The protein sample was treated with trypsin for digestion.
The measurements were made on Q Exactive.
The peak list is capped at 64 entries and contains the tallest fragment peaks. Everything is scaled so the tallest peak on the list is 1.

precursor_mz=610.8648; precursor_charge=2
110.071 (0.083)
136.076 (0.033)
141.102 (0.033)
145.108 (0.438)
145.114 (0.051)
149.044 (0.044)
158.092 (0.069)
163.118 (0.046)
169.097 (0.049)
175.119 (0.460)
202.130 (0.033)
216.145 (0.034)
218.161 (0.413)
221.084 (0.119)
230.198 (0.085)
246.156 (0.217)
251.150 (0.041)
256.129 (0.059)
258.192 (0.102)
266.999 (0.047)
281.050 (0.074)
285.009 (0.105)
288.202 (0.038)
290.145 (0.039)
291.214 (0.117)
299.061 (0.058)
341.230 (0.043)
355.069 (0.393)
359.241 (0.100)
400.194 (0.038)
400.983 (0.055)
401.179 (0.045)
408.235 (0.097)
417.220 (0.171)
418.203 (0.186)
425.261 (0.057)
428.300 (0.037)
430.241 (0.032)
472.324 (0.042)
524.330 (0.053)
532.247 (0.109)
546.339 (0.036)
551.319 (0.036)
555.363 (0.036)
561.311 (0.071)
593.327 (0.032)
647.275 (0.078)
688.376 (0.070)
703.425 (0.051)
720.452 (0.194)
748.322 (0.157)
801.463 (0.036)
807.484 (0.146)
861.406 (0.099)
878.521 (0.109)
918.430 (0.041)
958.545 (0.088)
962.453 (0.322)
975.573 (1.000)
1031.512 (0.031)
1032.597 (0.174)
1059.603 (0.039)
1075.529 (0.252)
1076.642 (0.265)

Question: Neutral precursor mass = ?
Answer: From (m/z − 1.00728) × 2 we get 1219.715 Da.

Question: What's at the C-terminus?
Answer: The residue is arginine (R).

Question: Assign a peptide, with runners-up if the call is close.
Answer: (+144.10)-TPASPVVHIR
Reliability: 99%

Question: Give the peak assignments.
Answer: imm. H 110.071; cleaved tag 145.108; y1-NH3+ 158.092; y1+ 175.119; a1+ 218.161; b1+ 246.156; internal PAS 256.129; y2+ 288.202; y3-NH3+ 408.235; y3+ 425.261; y4+ 524.330; internal PVVHI 546.339; internal PASPVV 551.319; y6-NH3+ 703.425; y6+ 720.452; y7+ 807.484; y8+ 878.521; y9-NH3+ 958.545; y9+ 975.573

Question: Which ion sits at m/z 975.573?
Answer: Ion: y9+. m/z: 975.573. Corresponds to the last 9 residues (PASPVVHIR), charge 1+.

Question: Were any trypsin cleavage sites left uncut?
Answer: No, none.